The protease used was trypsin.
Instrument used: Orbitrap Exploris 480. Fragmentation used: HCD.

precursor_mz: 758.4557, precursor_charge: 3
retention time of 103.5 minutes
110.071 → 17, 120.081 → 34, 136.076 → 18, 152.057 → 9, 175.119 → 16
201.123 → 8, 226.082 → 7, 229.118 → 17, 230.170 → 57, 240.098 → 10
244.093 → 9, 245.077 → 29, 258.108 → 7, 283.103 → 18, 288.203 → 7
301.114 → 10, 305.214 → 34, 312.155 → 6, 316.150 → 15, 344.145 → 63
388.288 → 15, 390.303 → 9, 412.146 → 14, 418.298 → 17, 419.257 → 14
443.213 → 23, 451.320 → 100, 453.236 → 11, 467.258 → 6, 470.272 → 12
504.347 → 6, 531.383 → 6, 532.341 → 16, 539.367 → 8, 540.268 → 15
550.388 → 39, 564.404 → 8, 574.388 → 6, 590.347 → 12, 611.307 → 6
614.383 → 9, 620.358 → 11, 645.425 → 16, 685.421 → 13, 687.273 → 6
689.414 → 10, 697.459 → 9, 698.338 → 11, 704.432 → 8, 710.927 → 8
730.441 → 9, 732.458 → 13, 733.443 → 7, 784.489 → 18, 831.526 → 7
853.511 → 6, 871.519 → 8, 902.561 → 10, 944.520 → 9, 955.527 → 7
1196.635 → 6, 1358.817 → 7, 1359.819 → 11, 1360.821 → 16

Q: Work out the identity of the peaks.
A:
* 451.320 = y1
* 564.404 = y2
* 853.511 = y5
* 1196.635 = y8
* 418.298 = b1
* 531.383 = b2
* 539.367 = b4 2+
* 710.927 = b7 2+
* 390.303 = a1
* 305.214 = whole tag

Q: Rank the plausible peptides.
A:
  (tmtpro)-IIK(tmtpro)NPMDMGTIK(tmtpro), 98%

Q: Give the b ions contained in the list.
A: b1, b2, b4 and b7.

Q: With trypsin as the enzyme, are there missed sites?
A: The sequence shows 1: after K3.

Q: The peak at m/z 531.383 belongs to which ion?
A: The peak at m/z 531.383 is b2: the first 2 residues (II), charge 1+.

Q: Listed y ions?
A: y1, y2, y5 and y8.